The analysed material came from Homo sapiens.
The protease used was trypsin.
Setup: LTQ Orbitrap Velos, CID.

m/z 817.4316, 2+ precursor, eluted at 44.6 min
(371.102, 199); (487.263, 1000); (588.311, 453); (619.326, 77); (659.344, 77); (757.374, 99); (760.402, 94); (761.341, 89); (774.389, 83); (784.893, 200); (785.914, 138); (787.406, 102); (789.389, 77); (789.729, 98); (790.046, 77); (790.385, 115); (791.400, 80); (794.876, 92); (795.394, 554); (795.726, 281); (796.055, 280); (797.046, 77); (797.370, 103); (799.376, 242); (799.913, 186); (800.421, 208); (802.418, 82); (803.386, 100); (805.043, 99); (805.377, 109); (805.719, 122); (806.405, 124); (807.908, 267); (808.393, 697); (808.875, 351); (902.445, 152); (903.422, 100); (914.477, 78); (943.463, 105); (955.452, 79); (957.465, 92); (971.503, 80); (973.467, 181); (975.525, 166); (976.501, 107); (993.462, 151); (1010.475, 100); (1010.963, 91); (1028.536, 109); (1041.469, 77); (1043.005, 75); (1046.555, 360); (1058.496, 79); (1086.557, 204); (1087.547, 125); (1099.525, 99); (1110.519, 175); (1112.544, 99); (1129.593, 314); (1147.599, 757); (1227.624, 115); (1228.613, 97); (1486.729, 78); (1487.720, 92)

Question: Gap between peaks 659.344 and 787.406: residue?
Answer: Spacing 128.062 -> glutamine (Q), residue mass 128.059.

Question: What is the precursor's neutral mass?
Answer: By the relation M = (m/z − 1.00728) × 2, M is 1632.849 Da.

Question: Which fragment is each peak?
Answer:
487.263  y4
588.311  y5 +T
659.344  y6 +A
787.406  y7 +Q
973.467  y9 +AD
1086.557  y10 +L
975.525  b9
1046.555  b10 +A
1147.599  b11 +T
955.452  y9-H2O
1028.536  b10-H2O
1129.593  b11-H2O
1227.624  b12-NH3

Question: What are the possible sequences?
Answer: AYLTVLADQATPTNR (99%)

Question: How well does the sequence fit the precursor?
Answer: The error is +0.9 ppm, given a calculated m/z of 817.4308.

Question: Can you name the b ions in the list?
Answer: b9, b10 and b11.

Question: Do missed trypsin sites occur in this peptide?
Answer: None present.